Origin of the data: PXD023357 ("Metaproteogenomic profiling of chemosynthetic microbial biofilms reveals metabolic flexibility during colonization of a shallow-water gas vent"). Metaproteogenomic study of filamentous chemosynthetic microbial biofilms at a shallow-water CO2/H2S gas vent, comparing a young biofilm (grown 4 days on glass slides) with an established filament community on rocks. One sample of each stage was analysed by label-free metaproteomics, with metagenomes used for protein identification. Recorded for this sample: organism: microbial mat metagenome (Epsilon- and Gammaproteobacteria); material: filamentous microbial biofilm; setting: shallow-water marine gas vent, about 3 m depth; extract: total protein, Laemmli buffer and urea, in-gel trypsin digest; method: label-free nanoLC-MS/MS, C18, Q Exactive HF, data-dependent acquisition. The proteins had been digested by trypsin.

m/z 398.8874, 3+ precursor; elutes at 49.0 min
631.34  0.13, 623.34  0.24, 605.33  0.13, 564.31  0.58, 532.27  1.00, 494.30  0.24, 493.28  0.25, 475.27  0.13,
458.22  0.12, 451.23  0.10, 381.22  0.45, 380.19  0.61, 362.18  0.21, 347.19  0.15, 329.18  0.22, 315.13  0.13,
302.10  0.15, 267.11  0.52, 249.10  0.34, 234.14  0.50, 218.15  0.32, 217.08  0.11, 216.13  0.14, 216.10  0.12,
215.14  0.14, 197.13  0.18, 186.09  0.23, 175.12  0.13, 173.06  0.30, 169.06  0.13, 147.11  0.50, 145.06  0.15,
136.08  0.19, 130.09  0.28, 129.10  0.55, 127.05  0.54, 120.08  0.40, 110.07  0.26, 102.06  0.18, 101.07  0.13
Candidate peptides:
- EHILAVGQEAK | high
Mods: none; Explained intensity: 61%; Bond coverage: 8 of 10; Order not shown by the fragments: E1-H2, G7-Q8
Interpreted peaks:
mz,ion
147.11,y1
218.15,y2
347.19,y3
532.27,y5
631.34,y6
267.11,b2
380.19,b3
493.28,b4
564.31,b5
129.10,y1-H2O
130.09,y1-NH3
329.18,y3-H2O
458.22,y4-NH3
249.10,b2-H2O
362.18,b3-H2O
475.27,b4-H2O
102.06,a1
186.09,GQ internal
315.13,GQE internal
101.07,immonium Q
110.07,immonium H